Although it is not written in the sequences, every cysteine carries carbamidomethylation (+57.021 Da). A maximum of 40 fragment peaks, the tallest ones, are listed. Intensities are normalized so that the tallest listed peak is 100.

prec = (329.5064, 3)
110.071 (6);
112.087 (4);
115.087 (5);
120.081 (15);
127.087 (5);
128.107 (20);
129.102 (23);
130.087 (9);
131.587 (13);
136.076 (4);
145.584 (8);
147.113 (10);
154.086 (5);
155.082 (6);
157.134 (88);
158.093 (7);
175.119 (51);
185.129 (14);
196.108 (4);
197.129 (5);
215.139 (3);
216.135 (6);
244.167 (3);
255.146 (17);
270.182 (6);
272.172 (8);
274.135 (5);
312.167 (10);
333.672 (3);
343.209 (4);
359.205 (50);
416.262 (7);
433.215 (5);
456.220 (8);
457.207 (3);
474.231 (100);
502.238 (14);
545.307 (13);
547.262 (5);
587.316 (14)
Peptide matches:
1. VLCSSPAPR (prob. 60%)
2. RTGTPSDPR (prob. 5%)
3. none of these (prob. 35%)
More than one sequence is compatible with the scan.
Fragment annotation, assuming the first: {"175.119": "y1+", "255.146": "y2-NH3+", "272.172": "y2+", "158.093": "y1-NH3+", "547.262": "b5+", "112.087": "imm. R-NH3", "343.209": "y3+"}

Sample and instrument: organism=Homo sapiens. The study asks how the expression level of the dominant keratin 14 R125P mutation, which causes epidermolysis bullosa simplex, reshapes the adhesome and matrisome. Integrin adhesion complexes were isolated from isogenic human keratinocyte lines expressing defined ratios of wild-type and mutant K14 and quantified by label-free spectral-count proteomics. Experimental condition: material: integrin adhesion complexes from keratinocytes; time: 72 h culture; extract: DTBP-crosslinked integrin adhesion complex isolation, in-gel trypsin digestion. Protease used: trypsin. The experiment used Q Exactive HF as its mass spectrometer.